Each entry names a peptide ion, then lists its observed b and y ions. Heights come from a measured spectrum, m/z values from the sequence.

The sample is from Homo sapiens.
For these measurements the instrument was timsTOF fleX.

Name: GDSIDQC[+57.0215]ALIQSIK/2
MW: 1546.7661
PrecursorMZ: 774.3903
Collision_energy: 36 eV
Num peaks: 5
776.288 74 b7
932.523 44 y8
960.409 100 b9
1060.582 98 y9
1073.493 42 b10

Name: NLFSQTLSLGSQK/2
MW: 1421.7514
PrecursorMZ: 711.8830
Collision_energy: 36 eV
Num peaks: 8
804.425 62 b7
833.473 63 y8
891.457 33 b8
961.531 82 y9
1004.541 13 b9
1048.563 100 y10
1061.563 33 b10
1195.632 38 y11

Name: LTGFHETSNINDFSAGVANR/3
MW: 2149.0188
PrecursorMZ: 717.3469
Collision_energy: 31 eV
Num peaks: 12
846.387 5 b16(2+)
873.410 7 b8
895.921 11 b17(2+)
936.453 33 y9
968.451 8 y18(2+)
987.453 100 b9
988.461 39 b19(2+)
1018.975 12 y19(2+)
1050.496 24 y10
1100.537 11 b10
1163.580 3 y11
1214.580 8 b11

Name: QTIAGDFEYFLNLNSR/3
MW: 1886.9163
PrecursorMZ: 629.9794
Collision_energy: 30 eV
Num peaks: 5
603.321 24 y5
737.852 100 y12(2+)
863.473 47 y7
1025.457 24 b9
1026.537 38 y8

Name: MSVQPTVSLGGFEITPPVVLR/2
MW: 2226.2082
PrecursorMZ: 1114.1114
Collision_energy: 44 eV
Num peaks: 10
743.376 30 b7
781.493 59 y7
830.408 31 b8
894.577 28 y8
943.492 100 b9
1000.513 52 b10
1023.620 38 y9
1057.535 25 b11
1170.688 22 y10
1204.603 24 b12

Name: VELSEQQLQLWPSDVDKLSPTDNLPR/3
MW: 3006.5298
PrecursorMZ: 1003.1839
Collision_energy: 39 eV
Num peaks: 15
827.426 72 y15(2+)
899.458 27 y8
920.465 37 y16(2+)
927.478 56 b8
977.007 76 y17(2+)
1012.542 85 y9
1041.037 89 y18(2+)
1055.047 72 b18(2+)
1055.537 32 b9
1098.563 66 b19(2+)
1140.637 39 y10
1168.621 25 b10
1255.664 100 y11
1354.700 46 b11
1354.733 42 y12

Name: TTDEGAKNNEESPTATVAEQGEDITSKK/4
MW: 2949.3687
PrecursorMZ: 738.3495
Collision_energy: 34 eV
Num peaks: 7
703.326 42 b7
817.369 20 b8
873.395 100 b17(2+)
877.463 62 y8
881.447 15 y17(2+)
945.968 67 y18(2+)
973.435 70 b19(2+)

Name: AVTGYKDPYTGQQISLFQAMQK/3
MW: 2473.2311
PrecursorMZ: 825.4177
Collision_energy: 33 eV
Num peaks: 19
577.280 41 b11(2+)
705.338 40 b13(2+)
805.396 51 b15(2+)
832.420 42 b8
861.938 38 b16(2+)
865.460 7 y7
935.473 25 b17(2+)
952.492 100 y8
992.004 21 y17(2+)
995.483 38 b9
999.502 12 b18(2+)
1035.021 24 b19(2+)
1065.576 29 y9
1096.531 24 b10
1102.046 34 y19(2+)
1152.570 56 y20(2+)
1153.552 37 b11
1281.611 32 b12
1321.693 49 y11

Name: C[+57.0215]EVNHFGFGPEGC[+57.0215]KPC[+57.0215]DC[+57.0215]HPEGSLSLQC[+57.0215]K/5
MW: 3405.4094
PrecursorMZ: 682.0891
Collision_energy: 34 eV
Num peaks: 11
524.719 68 b9(2+)
573.245 70 b10(2+)
640.251 77 b5
666.277 100 b12(2+)
787.319 68 b6
892.456 38 y8
894.379 69 y15(2+)
1021.498 59 y9
1048.431 66 b9
1066.953 61 y18(2+)
1118.551 14 y10

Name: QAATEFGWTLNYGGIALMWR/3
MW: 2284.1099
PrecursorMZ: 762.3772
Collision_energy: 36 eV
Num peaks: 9
648.299 35 b6
846.465 11 y7
891.400 100 b8
903.487 98 y8
992.447 76 b9
1043.514 67 y18(2+)
1066.550 58 y9
1105.531 38 b10
1180.593 62 y10

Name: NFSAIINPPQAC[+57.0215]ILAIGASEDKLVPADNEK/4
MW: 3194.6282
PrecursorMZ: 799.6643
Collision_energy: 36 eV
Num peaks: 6
673.315 76 y6
857.452 15 b8
885.468 15 y8
942.010 100 y18(2+)
1057.544 78 y20(2+)
1128.589 48 y10

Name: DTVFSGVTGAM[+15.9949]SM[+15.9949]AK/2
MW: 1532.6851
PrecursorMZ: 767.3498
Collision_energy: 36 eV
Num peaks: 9
599.253 100 y5
706.341 12 b7
828.359 59 y8
927.427 39 y9
935.447 32 b10
984.449 62 y10
1071.481 28 y11
1082.482 26 b11
1218.549 32 y12